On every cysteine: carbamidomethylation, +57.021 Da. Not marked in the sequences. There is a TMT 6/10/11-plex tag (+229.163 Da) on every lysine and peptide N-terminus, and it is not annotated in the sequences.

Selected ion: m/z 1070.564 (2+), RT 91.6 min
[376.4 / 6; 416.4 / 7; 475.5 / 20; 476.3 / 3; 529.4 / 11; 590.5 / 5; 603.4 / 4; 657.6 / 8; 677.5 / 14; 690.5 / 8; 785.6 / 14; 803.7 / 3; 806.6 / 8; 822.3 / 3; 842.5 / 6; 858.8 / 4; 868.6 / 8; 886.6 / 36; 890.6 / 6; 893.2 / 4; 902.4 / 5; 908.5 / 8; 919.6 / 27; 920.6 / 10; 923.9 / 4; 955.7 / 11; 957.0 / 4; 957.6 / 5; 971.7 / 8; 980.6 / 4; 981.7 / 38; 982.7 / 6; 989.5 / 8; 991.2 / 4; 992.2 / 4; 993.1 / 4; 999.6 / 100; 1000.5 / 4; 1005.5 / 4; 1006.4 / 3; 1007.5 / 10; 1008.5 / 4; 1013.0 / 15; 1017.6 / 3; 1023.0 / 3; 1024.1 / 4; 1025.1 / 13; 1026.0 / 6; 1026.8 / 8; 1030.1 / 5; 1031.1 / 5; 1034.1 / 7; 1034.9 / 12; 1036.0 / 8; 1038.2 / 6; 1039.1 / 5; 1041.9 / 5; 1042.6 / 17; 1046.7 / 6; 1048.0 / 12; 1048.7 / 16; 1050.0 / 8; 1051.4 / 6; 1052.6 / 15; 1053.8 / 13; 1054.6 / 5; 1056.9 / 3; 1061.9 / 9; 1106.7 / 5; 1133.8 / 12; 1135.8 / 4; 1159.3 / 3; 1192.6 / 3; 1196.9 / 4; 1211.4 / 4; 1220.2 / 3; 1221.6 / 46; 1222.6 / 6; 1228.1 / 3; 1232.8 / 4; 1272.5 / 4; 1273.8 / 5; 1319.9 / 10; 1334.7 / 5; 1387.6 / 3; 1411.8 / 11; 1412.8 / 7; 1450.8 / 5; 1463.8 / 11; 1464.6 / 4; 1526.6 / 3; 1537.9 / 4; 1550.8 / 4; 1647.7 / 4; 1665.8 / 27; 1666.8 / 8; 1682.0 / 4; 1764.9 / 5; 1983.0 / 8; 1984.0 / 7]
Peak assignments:
376.4 y1
475.5 y2
590.5 y3
677.5 y4
806.6 y5
919.6 y6
1034.9 y7
1133.8 y8
1232.8 y9
1319.9 y10
1450.8 y11
1537.9 y12
1682.0 y14
603.4 b4
690.5 b5
908.5 b7
1007.5 b8
1106.7 b9
1221.6 b10
1334.7 b11
1463.8 b12
1550.8 b13
1665.8 b14
1764.9 b15
1017.6 y7-17
890.6 b7-18
989.5 b8-18
1647.7 b14-18
1061.9 precursor-18^2+
476.3 y2 isotope
920.6 y6 isotope
1008.5 b8 isotope
1036.0 y7 isotope
1222.6 b10 isotope
1464.6 b12 isotope
1666.8 b14 isotope
Proposed peptide: TQGSSMSVVDLESDVK
Posterior probability: 99%
Calculated monoisotopic mass: 2139.1135 Da | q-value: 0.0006 | From protein: DNA topoisomerase 2-alpha (Top2a, Q01320) | Species: Mus musculus | Precursor neutral mass: 2139.113 Da

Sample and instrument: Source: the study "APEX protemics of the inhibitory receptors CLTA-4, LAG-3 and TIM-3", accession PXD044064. The sample was taken from Mus musculus. Experimental condition: strain: CL4 TCR transgenic BALB/c; material: CD8+ cytotoxic T cells; medium: IL-2 medium; extract: streptavidin pull-down of APEX2 biotinylated proteins. Proteolytic enzyme: trypsin. Acquisition: CID on Orbitrap Fusion. Expect fragment mass errors of up to 0.5 m/z.